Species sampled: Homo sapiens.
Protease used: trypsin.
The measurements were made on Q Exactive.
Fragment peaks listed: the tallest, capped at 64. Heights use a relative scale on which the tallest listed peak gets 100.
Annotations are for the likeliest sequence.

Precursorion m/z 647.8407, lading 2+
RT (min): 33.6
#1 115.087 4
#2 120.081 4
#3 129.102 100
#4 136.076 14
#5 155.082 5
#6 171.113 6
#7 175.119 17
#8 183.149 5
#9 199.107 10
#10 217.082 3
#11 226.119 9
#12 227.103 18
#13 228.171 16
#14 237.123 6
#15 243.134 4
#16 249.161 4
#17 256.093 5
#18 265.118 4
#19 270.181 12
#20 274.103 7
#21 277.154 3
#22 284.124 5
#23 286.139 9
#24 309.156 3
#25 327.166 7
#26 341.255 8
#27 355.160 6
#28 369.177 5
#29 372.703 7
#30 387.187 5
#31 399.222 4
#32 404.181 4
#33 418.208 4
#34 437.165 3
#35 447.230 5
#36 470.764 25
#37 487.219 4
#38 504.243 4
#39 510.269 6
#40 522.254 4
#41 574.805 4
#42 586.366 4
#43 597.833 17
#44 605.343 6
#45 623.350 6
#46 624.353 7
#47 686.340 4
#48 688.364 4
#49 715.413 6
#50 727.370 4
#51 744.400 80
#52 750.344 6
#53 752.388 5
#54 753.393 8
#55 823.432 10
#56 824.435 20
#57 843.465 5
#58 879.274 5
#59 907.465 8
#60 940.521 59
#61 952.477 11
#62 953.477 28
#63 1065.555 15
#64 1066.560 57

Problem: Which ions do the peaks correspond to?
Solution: 175.119 y1 +R | 586.366 y5 | 715.413 y6 +E | 843.465 y7 +Q | 940.521 y8 +P | 470.764 y8^2 | 226.119 b3 +AGP | 355.160 b4 +E | 574.805 y10-18^2 | 327.166 a4

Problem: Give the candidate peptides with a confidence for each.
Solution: AGPEPQELQGIR (0.99)
Another precursor seems to contribute: VKLEAEIATYR (2+), giving 228.171 b2 | 341.255 b3 | 510.269 y4 | 623.350 y5 | 752.388 y6 | 823.432 y7 | 952.477 y8 | 1065.555 y9